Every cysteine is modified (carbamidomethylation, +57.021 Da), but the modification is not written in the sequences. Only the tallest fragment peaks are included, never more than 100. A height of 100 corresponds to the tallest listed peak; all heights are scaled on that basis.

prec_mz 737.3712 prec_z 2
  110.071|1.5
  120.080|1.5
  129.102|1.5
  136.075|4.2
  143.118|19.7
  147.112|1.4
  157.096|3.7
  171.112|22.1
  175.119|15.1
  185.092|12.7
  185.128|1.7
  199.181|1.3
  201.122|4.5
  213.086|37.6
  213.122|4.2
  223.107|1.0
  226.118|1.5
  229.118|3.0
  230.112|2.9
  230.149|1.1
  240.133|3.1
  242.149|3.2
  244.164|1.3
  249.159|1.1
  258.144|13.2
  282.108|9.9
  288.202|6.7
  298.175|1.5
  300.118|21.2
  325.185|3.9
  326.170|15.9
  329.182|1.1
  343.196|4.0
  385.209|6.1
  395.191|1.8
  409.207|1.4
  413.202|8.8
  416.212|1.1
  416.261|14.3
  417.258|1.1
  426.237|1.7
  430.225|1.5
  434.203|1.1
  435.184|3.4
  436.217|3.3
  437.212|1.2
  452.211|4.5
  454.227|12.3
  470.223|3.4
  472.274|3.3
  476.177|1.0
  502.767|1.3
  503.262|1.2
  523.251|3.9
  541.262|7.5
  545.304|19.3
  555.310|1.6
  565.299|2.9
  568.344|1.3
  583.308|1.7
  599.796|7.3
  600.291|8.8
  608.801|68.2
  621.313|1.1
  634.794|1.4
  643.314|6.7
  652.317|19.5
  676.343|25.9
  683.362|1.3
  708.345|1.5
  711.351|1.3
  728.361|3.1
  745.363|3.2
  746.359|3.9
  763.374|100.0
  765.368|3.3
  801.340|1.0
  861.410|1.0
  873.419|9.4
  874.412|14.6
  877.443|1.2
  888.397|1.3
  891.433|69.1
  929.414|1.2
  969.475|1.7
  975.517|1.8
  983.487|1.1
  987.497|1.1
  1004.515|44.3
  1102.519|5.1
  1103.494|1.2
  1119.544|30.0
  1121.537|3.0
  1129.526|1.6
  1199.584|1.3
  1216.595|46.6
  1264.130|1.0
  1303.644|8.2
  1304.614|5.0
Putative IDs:
  GLSPDLQSMEQIR, 0.99
Monoisotopic mass: 1472.7293 Da; Precursor error: -1.0 ppm; Order not shown by the fragments: G1-L2
Annotated peaks: [(175.119, "y1+"), (288.202, "y2+"), (416.261, "y3+"), (545.304, "y4+"), (676.343, "y5+"), (763.374, "y6+"), (891.433, "y7+"), (1004.515, "y8+"), (502.767, "y8++"), (1119.544, "y9+"), (1216.595, "y10+"), (608.801, "y10++"), (652.317, "y11++"), (171.112, "b2+"), (258.144, "b3+"), (470.223, "b5+"), (583.308, "b6+"), (745.363, "y6-H2O+"), (873.419, "y7-H2O+"), (874.412, "y7-NH3+"), (437.212, "y7-H2O++"), (987.497, "y8-NH3+"), (1102.519, "y9-NH3+"), (599.796, "y10-H2O++"), (600.291, "y10-NH3++"), (643.314, "y11-H2O++"), (240.133, "b3-H2O+"), (452.211, "b5-H2O+"), (565.299, "b6-H2O+"), (143.118, "a2+"), (230.149, "a3+"), (555.310, "a6+"), (728.361, "precursor-H2O++"), (157.096, "int(SP-CO)"), (185.092, "int(SP)"), (201.122, "int(LS)"), (213.086, "int(PD)"), (229.118, "int(DL)"), (242.149, "int(LQ)"), (282.108, "int(SPD-H2O)"), (298.175, "int(LSP)"), (300.118, "int(SPD)"), (326.170, "int(PDL)"), (329.182, "int(LQS)"), (413.202, "int(LSPD)"), (454.227, "int(PDLQ)"), (476.177, "int(QSME)"), (541.262, "int(PDLQS)")]

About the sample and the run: Sample source (organism): Homo sapiens. Fragmented using HCD.